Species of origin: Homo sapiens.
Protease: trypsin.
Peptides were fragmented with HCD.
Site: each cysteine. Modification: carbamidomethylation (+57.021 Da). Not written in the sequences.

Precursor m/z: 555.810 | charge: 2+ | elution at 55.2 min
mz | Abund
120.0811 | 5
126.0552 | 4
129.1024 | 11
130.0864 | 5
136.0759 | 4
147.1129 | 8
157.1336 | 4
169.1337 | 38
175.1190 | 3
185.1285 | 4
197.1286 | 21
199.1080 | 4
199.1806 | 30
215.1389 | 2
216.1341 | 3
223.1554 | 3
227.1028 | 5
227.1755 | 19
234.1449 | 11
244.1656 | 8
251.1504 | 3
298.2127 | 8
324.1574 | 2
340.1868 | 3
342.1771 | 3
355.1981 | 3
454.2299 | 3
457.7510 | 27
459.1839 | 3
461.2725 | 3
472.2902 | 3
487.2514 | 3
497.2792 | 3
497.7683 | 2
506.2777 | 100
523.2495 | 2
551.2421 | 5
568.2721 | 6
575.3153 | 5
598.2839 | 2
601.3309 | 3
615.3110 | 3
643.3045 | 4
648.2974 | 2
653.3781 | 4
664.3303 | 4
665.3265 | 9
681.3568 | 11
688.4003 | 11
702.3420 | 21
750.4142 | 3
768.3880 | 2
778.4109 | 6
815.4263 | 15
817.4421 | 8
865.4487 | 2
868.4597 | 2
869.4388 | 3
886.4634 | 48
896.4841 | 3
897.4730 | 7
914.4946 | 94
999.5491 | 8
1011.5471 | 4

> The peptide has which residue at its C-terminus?
Residue: lysine (K).

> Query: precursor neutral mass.
By the relation M = (m/z − 1.00728) × 2, M is 1109.605 Da.

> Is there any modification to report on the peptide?
None.

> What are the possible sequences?
VPPELNNISK, probability 99%

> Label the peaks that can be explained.
147.1129,y1
234.1449,y2
461.2725,y4
575.3153,y5
688.4003,y6
817.4421,y7
914.4946,y8
457.7510,y8(2+)
1011.5471,y9
506.2777,y9(2+)
197.1286,b2
129.1024,y1-H2O
130.0864,y1-NH3
216.1341,y2-H2O
896.4841,y8-H2O
897.4730,y8-NH3
497.7683,y9-NH3(2+)
169.1337,a2
199.1080,internal-PE-CO
227.1028,internal-PE
324.1574,internal-PPE
340.1868,internal-PEL
342.1771,internal-LNN
454.2299,internal-PELN
568.2721,internal-PELNN
665.3265,internal-PPELNN
681.3568,internal-PELNNI